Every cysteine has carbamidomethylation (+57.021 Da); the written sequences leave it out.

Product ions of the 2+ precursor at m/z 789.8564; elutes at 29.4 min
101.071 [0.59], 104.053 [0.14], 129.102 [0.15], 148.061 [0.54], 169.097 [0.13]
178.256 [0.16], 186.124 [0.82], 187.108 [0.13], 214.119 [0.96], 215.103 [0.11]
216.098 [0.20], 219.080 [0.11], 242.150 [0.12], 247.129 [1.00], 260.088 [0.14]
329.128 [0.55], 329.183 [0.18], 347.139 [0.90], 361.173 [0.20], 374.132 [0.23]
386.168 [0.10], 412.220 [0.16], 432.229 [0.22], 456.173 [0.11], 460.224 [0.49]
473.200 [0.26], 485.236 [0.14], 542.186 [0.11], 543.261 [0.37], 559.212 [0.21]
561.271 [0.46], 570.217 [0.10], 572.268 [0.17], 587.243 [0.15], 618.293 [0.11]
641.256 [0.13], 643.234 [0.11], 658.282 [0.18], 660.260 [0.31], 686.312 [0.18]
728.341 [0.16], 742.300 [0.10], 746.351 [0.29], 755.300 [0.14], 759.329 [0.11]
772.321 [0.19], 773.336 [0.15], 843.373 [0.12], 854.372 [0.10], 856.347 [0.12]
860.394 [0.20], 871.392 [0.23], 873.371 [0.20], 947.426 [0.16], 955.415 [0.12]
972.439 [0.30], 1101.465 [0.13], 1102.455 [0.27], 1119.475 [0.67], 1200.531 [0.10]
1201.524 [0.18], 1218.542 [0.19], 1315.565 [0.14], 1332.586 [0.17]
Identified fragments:
| m/z | ion |
|---|---|
| 148.06 | y1 |
| 247.13 | y2 |
| 361.17 | y3 |
| 219.08 | b2 |
| 347.14 | b3 |
| 460.22 | b4 |
| 561.27 | b5 |
| 618.29 | b6 |
| 746.35 | b7 |
| 860.39 | b8 |
| 947.43 | b9 |
| 1119.48 | b11 |
| 1218.54 | b12 |
| 1332.59 | b13 |
| 329.13 | b3-H2O |
| 543.26 | b5-H2O |
| 728.34 | b7-H2O |
| 843.37 | b8-NH3 |
| 1101.47 | b11-H2O |
| 1102.46 | b11-NH3 |
| 1200.53 | b12-H2O |
| 1201.52 | b12-NH3 |
| 1315.57 | b13-NH3 |
| 432.23 | a4 |
| 186.12 | internal-VN-CO |
| 187.11 | internal-DV-CO |
| 214.12 | internal-VN |
| 215.10 | internal-DV |
| 216.10 | internal-SQ |
| 242.15 | internal-QL |
| 260.09 | internal-SGD |
| 329.18 | internal-SQL |
| 374.13 | internal-NSGD |
| 386.17 | internal-GDVN |
| 101.07 | immonium Q |
| 104.05 | immonium M |
First choice: MSQLTGQNSGDVNVE
ID confidence: 99%
Next best: none
PTMs: none
Chemical formula: C62H103N19O27S
Intensity explained: 72%
From protein: Keratin, type I cytoskeletal 9 (KRT9, P35527)
Stretches of unproven order: M1-S2, G10-D11

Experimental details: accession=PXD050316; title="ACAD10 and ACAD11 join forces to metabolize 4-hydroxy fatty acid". Sampled organism(s): Homo sapiens. Experimental condition: material: cell lysate affinity pull-down; extract: anti-HA pull-down. Digestion protease: Glu-C. MS instrument: Orbitrap Fusion Lumos | fragmentation: HCD.